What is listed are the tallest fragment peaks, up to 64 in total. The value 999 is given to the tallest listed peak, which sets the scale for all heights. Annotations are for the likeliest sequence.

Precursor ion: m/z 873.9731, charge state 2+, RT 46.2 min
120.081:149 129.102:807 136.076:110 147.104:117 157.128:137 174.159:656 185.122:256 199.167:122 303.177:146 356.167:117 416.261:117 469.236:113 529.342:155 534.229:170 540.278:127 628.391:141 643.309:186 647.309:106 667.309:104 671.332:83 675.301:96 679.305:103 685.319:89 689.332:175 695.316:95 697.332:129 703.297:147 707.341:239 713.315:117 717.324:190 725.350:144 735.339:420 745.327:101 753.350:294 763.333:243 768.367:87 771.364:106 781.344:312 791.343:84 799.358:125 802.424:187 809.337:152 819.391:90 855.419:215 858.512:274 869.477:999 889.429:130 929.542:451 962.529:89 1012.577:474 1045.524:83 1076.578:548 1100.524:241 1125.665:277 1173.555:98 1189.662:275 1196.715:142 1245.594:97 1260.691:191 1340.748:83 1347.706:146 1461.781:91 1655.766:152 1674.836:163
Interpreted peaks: 303.177 -> y2 +QR | 416.261 -> y3 +I | 529.342 -> y4 +L | 858.512 -> y7 +TEV | 929.542 -> y8 +A | 1076.578 -> y9 +M[+15.9949] | 1189.662 -> y10 +I | 1260.691 -> y11 +A | 1347.706 -> y12 +S | 1461.781 -> y14 +GG | 889.429 -> b10 | 1012.577 -> y9-CH4SO | 1125.665 -> y10-CH4SO | 1340.748 -> y13-CH4SO | 469.236 -> b6-H2O | 540.278 -> b7-H2O
Potential peptides:
1. LATGGSAIM[+15.9949]ATEVLIQR | secure
PTMs: oxidation on M9; Formula: C74H131N21O25S; Explained intensity: 28%; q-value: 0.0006; Measured neutral mass: 1745.932 Da; Order not shown by the fragments: L1-T3, T11-V13, Q16-R17

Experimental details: For digestion, trypsin was used.